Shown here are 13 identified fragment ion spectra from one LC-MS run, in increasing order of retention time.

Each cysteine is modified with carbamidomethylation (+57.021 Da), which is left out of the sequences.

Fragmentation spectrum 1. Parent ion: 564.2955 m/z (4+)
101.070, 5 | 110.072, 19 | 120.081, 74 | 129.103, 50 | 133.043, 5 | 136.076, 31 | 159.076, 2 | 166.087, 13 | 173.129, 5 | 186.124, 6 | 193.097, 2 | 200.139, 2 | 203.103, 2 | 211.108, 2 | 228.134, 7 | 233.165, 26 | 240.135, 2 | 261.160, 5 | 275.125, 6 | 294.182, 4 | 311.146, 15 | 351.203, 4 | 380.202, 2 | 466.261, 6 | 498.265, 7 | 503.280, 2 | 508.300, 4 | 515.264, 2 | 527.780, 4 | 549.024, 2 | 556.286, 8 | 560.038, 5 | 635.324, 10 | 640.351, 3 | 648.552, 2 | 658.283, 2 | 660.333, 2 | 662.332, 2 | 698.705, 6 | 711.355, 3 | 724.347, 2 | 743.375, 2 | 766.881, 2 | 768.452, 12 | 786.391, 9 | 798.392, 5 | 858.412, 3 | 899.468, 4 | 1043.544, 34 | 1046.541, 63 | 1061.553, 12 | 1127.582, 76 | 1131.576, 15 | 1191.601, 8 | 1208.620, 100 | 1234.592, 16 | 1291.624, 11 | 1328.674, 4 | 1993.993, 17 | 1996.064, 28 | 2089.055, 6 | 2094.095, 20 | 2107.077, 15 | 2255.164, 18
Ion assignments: Q immonium (101.070), H immonium (110.072), F immonium (120.081), Y immonium (136.076), y1+ (166.087), b3-H2O++ (186.124), a2+ (233.165), b2+ (261.160), y2+ (294.182), y3+ (351.203), internal KNH (380.202), b7++ (466.261), y4+ (498.265), internal KNHK (508.300), b8-NH3++ (515.264), y8++ (527.780), y9++ (556.286), parent-NH3++++ (560.038), y5+ (635.324), b5+ (640.351), y11++ (662.332), internal PGQKYH (711.355), b6+ (768.452), y6+ (798.392), b8+ (1046.541), parent++ (1127.582), y10-NH3+ (1191.601), y10+ (1208.620), b11+ (1328.674), y16+ (1993.993), b17+ (2089.055), y17+ (2107.077)
Candidates:
1) FLKNHKYDPGQKYHFGKF	0.99
Precursor error: +2.0 ppm

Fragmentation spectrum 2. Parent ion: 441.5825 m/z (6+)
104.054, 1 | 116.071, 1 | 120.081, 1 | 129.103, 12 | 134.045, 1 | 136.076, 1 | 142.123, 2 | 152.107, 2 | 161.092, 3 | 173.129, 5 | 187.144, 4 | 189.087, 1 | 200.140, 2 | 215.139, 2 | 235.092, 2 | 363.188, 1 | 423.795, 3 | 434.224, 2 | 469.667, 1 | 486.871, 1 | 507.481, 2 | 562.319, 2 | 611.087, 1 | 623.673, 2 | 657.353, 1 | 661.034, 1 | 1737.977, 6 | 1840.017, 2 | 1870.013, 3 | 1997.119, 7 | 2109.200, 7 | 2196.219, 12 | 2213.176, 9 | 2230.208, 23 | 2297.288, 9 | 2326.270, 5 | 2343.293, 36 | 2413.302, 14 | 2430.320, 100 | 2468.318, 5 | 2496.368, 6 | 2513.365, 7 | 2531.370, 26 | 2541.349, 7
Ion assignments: M immonium (104.054), y1+ (134.045), internal TS-CO (161.092), a2+ (187.144), internal TS (189.087), internal KA (200.140), b2+ (215.139), y2+ (235.092), y3+ (363.188), y4+ (434.224), y5+ (562.319), y19-NH3+ (2213.176), y19+ (2230.208), y20-NH3+ (2326.270), y20+ (2343.293), y21-NH3+ (2413.302), y21+ (2430.320), y22-H2O+ (2513.365), y22+ (2531.370)
Candidates:
1) LTSLNLERKARLREEAAMKAKTD	0.90
Precursor error: +0.9 ppm

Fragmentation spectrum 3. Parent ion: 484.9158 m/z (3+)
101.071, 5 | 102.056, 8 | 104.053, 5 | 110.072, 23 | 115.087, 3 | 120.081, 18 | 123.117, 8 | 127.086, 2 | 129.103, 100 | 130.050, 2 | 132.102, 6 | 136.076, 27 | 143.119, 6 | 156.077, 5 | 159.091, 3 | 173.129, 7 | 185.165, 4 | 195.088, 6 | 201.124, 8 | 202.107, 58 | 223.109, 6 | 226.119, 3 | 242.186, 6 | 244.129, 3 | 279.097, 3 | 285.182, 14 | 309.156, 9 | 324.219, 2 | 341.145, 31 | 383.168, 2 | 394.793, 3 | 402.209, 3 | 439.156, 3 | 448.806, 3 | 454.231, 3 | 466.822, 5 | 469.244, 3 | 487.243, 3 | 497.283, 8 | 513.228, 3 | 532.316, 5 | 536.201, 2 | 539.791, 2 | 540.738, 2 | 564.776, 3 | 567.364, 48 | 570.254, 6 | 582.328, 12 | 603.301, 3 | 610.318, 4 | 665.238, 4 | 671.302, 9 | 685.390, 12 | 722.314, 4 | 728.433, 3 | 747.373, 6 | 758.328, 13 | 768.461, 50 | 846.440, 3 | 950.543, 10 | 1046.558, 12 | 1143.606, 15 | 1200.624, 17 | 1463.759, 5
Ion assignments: E immonium (102.056), H immonium (110.072), y1+ (132.102), b2+ (242.186), y4+ (513.228), y5+ (570.254), b6+ (582.328), y6+ (671.302), y7+ (758.328)
Candidates:
1) IKPGADLSTGHDEL	0.90
Precursor error: -0.0 ppm

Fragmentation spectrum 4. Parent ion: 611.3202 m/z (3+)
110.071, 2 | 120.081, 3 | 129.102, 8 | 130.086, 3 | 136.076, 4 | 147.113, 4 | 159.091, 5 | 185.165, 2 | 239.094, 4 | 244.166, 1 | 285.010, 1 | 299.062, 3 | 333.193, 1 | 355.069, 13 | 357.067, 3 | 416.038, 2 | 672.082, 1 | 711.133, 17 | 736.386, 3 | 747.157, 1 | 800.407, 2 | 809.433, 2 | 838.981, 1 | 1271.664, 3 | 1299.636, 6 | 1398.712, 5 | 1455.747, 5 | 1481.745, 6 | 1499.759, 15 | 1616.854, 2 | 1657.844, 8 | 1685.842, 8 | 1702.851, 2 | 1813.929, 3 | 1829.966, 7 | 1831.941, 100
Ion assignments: F immonium (120.081), y1-H2O+ (129.102), y1-NH3+ (130.086), y1+ (147.113), W immonium (159.091), y2+ (333.193), y10+ (1271.664), b10+ (1299.636), b11+ (1398.712), b12-H2O+ (1481.745), b12+ (1499.759), a13+ (1657.844), b13+ (1685.842), parent+ (1831.941)
Candidates:
1) FQRELRPNEEVTWK	0.90
Precursor error: +0.6 ppm

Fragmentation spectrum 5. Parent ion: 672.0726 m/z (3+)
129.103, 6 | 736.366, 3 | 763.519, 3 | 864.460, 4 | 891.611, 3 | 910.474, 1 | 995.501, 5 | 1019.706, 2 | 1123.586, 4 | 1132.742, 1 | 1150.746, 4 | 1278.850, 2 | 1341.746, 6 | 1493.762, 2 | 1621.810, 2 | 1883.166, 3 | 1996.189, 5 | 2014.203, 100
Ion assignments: y6+ (736.366), b7+ (763.519), y7+ (864.460), b8+ (891.611), y8+ (995.501), b9+ (1019.706), y9+ (1123.586), b10-H2O+ (1132.742), b10+ (1150.746), b11+ (1278.850), parent+ (2014.203)
Candidates:
1) ALIRVPLKKMKSIRETM	0.90
Precursor error: +0.2 ppm

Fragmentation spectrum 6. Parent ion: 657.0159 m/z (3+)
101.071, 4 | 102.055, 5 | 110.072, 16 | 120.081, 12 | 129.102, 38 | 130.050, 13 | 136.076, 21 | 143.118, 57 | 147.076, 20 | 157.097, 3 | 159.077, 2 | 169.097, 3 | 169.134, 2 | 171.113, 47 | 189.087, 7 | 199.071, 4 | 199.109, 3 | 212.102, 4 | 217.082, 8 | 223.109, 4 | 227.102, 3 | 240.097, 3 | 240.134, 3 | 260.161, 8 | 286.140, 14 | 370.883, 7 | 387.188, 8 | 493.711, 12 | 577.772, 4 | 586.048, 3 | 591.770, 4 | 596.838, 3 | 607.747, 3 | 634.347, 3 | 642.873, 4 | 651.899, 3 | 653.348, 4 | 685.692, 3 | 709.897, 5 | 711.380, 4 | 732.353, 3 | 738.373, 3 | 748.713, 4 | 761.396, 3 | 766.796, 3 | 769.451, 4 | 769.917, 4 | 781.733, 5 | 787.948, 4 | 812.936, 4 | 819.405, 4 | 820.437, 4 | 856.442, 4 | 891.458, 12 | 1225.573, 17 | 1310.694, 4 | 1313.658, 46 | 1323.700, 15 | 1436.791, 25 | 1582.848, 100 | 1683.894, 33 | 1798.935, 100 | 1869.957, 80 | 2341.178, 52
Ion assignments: Q immonium (101.071), E immonium (102.055), y1-NH3+ (130.050), a2+ (143.118), y1+ (147.076), b2+ (171.113), internal DT-CO (189.087), internal DT-H2O (199.071), internal TP (199.109), internal DT (217.082), internal PE (227.102), y2+ (260.161), b3+ (286.140), b4+ (387.188), y6+ (732.353), y15-NH3++ (891.458), y13+ (1582.848), y14+ (1683.894), y15+ (1798.935), y16+ (1869.957)
Candidates:
1) VADTPENLRLKQQSELQ	0.90
Precursor error: -0.9 ppm

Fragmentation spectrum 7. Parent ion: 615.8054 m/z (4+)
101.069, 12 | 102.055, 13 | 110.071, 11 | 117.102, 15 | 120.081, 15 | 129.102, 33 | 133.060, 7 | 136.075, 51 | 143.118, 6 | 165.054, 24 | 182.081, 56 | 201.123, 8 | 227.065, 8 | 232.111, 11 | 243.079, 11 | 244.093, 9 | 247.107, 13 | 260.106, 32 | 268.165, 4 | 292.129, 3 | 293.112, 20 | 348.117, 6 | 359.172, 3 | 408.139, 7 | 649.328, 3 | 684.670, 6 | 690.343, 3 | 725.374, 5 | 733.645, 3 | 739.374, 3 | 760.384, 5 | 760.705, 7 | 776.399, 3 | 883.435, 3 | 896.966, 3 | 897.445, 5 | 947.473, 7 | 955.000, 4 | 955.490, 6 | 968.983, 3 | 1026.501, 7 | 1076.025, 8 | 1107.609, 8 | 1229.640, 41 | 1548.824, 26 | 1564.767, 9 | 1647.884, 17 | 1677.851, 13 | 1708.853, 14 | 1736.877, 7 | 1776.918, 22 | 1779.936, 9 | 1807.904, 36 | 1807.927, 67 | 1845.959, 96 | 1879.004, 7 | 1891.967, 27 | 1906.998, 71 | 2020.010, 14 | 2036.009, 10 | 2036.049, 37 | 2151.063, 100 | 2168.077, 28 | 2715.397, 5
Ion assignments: Q immonium (101.069), E immonium (102.055), F immonium (120.081), Y immonium (136.075), y1+ (182.081), internal VT (201.123), a2+ (232.111), internal DQ (244.093), b2+ (260.106), y2-H2O+ (292.129), y2-NH3+ (293.112), b3+ (359.172), y3-NH3+ (408.139), b20+++ (760.384), b19++ (1076.025), b15+ (1736.877), a16+ (1779.936), b16+ (1807.927), a17+ (1879.004), b17+ (1906.998), b18+ (2036.049), b19+ (2151.063)
Candidates:
1) VCVTCSKKLAGQRFTAVEDQY	0.90
Precursor error: -0.5 ppm

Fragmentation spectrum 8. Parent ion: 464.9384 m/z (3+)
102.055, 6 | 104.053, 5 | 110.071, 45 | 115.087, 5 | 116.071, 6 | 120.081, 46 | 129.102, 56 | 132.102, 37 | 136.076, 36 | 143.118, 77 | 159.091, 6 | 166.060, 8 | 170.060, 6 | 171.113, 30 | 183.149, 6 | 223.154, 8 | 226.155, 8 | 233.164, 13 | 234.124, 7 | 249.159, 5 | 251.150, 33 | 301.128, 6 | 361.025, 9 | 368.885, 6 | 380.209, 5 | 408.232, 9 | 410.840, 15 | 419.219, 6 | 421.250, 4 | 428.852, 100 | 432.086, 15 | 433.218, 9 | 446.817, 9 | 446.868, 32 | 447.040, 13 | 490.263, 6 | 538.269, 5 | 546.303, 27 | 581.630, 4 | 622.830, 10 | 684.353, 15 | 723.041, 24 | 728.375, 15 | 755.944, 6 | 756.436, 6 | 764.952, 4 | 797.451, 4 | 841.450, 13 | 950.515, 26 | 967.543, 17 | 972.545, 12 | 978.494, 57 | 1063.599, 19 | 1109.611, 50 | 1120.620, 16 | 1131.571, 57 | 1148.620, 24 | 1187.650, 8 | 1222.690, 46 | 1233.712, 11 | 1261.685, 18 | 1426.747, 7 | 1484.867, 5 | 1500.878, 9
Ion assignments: E immonium (102.055), H immonium (110.071), y1+ (132.102), Y immonium (136.076), a2+ (143.118), b2+ (171.113), b4+ (421.250), y9-H2O++ (546.303), b9-H2O+ (967.543), y8+ (972.545), y9+ (1109.611), a10+ (1120.620), b10+ (1148.620), y10+ (1222.690), a11+ (1233.712), b11+ (1261.685)
Candidates:
1) AVLHGEIKHYLL	0.90
Precursor error: +0.6 ppm

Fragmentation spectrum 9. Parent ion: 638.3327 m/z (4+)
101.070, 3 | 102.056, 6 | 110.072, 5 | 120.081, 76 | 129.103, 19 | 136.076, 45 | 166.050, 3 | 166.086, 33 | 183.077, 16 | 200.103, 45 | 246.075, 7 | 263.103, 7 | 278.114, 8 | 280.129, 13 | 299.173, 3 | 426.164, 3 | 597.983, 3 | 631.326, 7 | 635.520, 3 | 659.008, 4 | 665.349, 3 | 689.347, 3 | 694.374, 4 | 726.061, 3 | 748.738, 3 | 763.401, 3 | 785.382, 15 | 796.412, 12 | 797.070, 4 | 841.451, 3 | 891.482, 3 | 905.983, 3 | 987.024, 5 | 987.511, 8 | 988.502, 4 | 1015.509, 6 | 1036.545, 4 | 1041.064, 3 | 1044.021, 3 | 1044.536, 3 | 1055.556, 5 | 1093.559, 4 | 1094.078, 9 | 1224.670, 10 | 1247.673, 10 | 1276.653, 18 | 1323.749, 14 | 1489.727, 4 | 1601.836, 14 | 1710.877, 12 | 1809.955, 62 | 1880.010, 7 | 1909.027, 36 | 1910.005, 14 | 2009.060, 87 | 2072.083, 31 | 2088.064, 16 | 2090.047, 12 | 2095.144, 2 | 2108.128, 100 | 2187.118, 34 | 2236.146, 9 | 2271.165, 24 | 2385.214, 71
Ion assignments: Q immonium (101.070), E immonium (102.056), F immonium (120.081), Y immonium (136.076), y1+ (166.086), b2-NH3+ (183.077), b2+ (200.103), y2-NH3+ (263.103), internal YN (278.114), y2+ (280.129), b3+ (299.173), y3-NH3+ (426.164), b8+ (785.382), b10-H2O+ (1036.545), b17+ (1880.010), b18+ (2009.060), b19+ (2108.128), b20+ (2271.165), b21+ (2385.214)
Candidates:
1) AQVGGEKDLRRAKDINQEVYNF	0.90
Precursor error: +1.2 ppm

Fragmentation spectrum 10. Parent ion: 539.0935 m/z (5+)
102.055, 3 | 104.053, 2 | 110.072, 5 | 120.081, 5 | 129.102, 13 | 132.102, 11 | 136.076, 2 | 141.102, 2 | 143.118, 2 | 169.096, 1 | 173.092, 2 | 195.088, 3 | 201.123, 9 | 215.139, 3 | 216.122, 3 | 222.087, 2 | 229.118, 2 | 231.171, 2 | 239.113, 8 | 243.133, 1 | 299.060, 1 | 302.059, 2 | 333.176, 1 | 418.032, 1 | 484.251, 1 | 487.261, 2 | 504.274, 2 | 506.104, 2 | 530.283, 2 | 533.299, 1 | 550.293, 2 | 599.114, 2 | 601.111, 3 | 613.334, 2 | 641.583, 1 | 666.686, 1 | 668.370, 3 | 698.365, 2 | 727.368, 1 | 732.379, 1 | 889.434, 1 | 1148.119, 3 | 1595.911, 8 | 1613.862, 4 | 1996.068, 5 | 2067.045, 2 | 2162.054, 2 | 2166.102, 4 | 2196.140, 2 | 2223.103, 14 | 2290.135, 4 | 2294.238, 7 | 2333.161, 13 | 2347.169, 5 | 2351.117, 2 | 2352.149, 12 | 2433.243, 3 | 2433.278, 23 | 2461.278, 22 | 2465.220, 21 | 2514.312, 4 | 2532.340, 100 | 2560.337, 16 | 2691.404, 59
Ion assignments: E immonium (102.055), H immonium (110.072), F immonium (120.081), y1+ (132.102), y2+ (231.171), b2+ (239.113), b12+++ (484.251), b11++ (668.370), y14-H2O+ (1613.862), y17+ (1996.068), a21+ (2433.278), b21+ (2461.278), a22+ (2532.340), b22+ (2560.337)
Candidates:
1) THKSEIAHRFKDLGEEHFKGLVL	0.90
Precursor error: +0.7 ppm

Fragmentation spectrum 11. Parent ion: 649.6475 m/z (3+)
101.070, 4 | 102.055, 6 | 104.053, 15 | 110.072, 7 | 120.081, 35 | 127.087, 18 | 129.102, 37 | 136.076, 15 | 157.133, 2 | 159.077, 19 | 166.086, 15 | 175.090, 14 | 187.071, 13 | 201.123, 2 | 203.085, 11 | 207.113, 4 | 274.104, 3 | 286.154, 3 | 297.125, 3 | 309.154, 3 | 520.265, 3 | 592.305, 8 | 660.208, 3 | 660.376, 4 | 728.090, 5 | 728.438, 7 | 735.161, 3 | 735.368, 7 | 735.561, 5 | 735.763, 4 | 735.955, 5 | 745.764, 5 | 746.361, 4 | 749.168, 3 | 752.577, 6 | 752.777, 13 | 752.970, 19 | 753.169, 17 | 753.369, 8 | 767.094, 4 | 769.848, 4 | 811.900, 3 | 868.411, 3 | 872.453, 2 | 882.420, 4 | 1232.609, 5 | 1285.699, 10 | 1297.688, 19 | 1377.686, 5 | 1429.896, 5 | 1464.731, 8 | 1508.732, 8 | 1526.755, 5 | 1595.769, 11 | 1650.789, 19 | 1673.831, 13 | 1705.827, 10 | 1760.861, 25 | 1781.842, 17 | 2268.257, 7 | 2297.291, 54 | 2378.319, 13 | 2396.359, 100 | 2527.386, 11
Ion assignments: E immonium (102.055), M immonium (104.053), F immonium (120.081), a2+ (159.077), y1+ (166.086), b2+ (187.071), b3+ (274.104), y2+ (297.125), y8++ (520.265), b15-H2O++ (882.420), y12-H2O+ (1508.732), y12+ (1526.755), b14+ (1650.789), y13+ (1673.831), y14+ (1760.861), b15+ (1781.842)
Candidates:
1) DASFETKESRKEELMF	0.90
Precursor error: +5.9 ppm

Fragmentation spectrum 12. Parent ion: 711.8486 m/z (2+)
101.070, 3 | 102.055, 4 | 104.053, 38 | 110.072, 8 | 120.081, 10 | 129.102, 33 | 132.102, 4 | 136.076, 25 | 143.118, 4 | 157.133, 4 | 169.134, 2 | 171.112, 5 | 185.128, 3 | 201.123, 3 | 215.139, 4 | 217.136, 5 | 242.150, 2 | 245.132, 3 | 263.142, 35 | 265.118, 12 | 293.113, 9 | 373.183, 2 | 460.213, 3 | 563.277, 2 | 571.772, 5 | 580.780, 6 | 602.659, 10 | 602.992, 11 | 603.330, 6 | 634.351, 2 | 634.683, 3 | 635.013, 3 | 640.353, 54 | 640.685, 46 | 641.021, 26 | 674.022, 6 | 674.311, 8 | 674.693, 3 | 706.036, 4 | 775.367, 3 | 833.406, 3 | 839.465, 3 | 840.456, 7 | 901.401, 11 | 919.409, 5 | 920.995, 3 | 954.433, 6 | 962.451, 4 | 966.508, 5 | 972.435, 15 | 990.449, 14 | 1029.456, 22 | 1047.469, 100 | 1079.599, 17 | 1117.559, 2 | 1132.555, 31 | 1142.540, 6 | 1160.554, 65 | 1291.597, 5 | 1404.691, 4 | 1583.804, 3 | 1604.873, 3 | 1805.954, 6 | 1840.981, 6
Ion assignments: a1+ (102.055), M immonium (104.053), y1+ (132.102), internal GL-CO (143.118), internal GL (171.112), internal AGL (242.150), y2-H2O+ (245.132), y2+ (263.142), b3+ (373.183), b9++ (460.213), b12-H2O++ (571.772), b12++ (580.780), b6+ (674.311), b9-H2O+ (901.401), b9+ (919.409), a10+ (962.451), b10-H2O+ (972.435), b10+ (990.449), b11-H2O+ (1029.456), b11+ (1047.469), a12+ (1132.555), b12-H2O+ (1142.540), b12+ (1160.554), b13+ (1291.597)
Candidates:
1) ESRVSDTGSAGLML	0.99
Precursor error: +0.4 ppm

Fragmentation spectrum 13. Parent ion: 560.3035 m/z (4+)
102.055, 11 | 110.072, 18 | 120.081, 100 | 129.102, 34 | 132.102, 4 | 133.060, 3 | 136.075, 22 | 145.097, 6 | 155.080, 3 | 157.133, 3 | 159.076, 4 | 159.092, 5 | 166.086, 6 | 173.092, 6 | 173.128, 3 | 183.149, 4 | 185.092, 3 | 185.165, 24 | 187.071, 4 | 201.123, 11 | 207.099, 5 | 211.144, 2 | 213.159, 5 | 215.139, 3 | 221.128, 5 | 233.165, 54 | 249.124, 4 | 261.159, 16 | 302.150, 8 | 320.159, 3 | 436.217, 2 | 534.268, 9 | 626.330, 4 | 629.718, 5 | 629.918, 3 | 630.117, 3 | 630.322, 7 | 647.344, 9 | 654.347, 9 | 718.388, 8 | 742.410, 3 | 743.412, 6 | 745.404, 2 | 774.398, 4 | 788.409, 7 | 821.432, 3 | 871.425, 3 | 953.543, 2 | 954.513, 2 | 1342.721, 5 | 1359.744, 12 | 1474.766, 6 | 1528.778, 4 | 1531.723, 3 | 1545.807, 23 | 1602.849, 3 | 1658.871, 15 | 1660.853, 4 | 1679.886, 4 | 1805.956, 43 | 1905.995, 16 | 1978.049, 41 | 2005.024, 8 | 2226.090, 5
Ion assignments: H immonium (110.072), F immonium (120.081), Y immonium (136.075), internal AT-CO (145.097), internal AT-H2O (155.080), internal AT (173.092), y2-NH3+ (187.071), internal TF-CO (221.128), a2+ (233.165), internal TF (249.124), b2+ (261.159), internal ATF-H2O (302.150), internal ATF (320.159), y14-NH3++ (821.432), y11-NH3+ (1342.721), y11+ (1359.744), y12+ (1474.766), y13-NH3+ (1528.778), y13+ (1545.807), y14+ (1658.871), y15+ (1805.956), y17+ (1978.049)
Candidates:
1) FIATFIADHIRHHAKYLNA	0.90
Precursor error: -0.4 ppm

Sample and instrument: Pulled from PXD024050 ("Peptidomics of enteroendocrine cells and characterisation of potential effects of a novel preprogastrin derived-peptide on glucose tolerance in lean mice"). Species sampled: Mus musculus. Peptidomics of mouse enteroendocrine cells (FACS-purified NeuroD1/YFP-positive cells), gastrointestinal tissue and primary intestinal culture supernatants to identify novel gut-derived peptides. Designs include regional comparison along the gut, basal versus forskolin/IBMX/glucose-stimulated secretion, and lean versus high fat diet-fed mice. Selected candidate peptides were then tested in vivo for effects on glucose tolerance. Sample preparation did not include digestion with a protease. Note that the instrument was Q Exactive.